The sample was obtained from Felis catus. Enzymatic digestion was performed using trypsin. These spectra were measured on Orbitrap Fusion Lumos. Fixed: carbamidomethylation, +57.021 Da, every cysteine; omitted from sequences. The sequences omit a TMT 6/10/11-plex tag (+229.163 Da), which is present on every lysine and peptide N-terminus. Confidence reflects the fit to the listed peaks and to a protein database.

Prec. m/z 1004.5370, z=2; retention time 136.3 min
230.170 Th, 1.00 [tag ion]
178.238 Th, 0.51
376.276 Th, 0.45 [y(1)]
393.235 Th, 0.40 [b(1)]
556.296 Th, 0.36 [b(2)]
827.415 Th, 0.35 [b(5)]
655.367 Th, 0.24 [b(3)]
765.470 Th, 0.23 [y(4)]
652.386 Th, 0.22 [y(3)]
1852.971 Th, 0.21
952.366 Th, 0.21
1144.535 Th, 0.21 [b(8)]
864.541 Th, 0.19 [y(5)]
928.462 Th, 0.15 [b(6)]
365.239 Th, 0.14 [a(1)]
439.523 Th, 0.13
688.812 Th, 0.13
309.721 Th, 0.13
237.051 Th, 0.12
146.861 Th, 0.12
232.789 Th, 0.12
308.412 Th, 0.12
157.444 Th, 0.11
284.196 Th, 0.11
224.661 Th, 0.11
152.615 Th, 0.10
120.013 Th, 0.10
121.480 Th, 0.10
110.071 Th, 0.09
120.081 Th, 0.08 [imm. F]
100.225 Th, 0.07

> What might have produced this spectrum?
YYVGDTTDVLFEK
Certainty: high, 99%

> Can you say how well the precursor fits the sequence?
m/z (calc) = 1004.5376; error = -0.6 ppm.

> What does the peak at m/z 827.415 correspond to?
Ion: b(5). m/z: 827.415. Corresponds to the first 5 residues (YYVGD), charge 1+.